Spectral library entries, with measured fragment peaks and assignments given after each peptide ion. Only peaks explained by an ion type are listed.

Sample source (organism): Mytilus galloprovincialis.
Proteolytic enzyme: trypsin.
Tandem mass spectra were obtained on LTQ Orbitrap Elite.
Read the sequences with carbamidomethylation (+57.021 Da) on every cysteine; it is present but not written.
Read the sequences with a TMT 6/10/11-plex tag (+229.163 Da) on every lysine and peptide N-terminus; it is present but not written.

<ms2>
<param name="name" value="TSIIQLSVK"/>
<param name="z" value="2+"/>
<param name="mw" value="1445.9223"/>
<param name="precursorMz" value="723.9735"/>
<mass>101.072 230.172 303.225 311.175 314.209 329.184 331.220 355.237 376.278 390.257 400.242 418.253 442.269 475.347 503.343 513.327 531.337 562.380 616.426 644.422 675.464 744.487 754.468 772.482 786.496 803.525 857.576 885.564 916.608 954.586 972.598 1029.687 1053.652 1446.938</mass>
<h>2 100 18 4 2 2 25 4 34 13 8 60 3 13 38 4 62 35 9 47 24 7 2 50 7 25 4 16 17 8 16 5 2 16</h>
<annotation>"Imm-Q" "intact tag" "a1" "int(QLS-H2O)" "int(SII)" "int(QLS)" "b1" "int(IIQ)" "y1" "a2" "b2-H2O" "b2" "int(SIIQ)" "y2" "a3" "b3-H2O" "b3" "y3" "a4" "b4" "y4" "a5" "b5-H2O" "b5" "y5-NH3" "y5" "a6" "b6" "y6" "b7-H2O" "b7" "y7" "b8-H2O" "parent"</annotation>
</ms2>
Est. probability: 0.99

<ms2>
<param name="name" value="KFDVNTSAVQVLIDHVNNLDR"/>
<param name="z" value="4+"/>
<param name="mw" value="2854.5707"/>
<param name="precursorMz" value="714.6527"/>
<mass>101.071 110.072 120.081 175.120 230.172 352.165 366.180 474.803 517.275 631.319 730.387 774.944 849.526 867.449 982.473 1062.640 1095.559 1163.688 1208.632 1232.702 1250.722 1303.752 1321.758 1420.823</mass>
<h>15 54 20 39 76 10 7 16 8 30 29 11 45 63 46 36 52 34 25 35 77 46 100 34</h>
<annotation>"Imm-Q" "Imm-H" "Imm-F" "y1" "intact tag" "int(DHV)" "int(IDH)" "b4(2+)" "y4" "y5" "y6" "b10(2+)" "b3" "y7" "y8" "b5" "y9" "b6" "y10" "b7-H2O" "b7" "b8-H2O" "b8" "b9"</annotation>
</ms2>
Est. probability: 0.99

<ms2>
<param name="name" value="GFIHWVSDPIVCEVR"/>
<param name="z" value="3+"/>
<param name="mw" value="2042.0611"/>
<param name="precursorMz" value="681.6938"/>
<mass>110.071 120.080 133.043 158.092 159.092 175.119 183.149 211.144 213.087 230.170 232.112 257.161 260.106 262.086 274.187 287.191 290.080 296.150 300.120 302.135 310.213 324.145 326.172 389.149 403.229 406.264 413.202 434.260 470.241 519.349 546.232 547.344 563.259 586.308 599.286 645.300 656.408 662.328 684.403 775.409 855.434 872.465 1074.521 1173.593</mass>
<h>95 15 2 3 91 14 16 11 2 29 2 3 4 2 12 10 7 3 5 1 5 2 2 8 2 18 3 62 1 29 5 100 5 4 3 1 17 12 58 4 4 77 13 7</h>
<annotation>"Imm-H" "Imm-F" "Imm-C(cam)" "y1-NH3" "Imm-W" "y1" "int(PI-CO)" "int(PI)" "int(DP)" "intact tag" "int(VC-CO)" "y2-NH3" "int(VC)" "int(CE-CO)" "y2" "b1" "int(CE)" "int(HW-CO)" "int(SDP)" "int(VSD)" "int(PIV)" "int(HW)" "int(DPI)" "int(VCE)" "y3" "a2" "int(SDPI)" "b2" "int(PIVC)" "a3" "y4-NH3" "b3" "y4" "b8(2+)" "int(PIVCE)" "y5-NH3" "a4" "y5" "b4" "y6" "y7-NH3" "y7" "y9" "y10"</annotation>
</ms2>
Est. probability: 0.99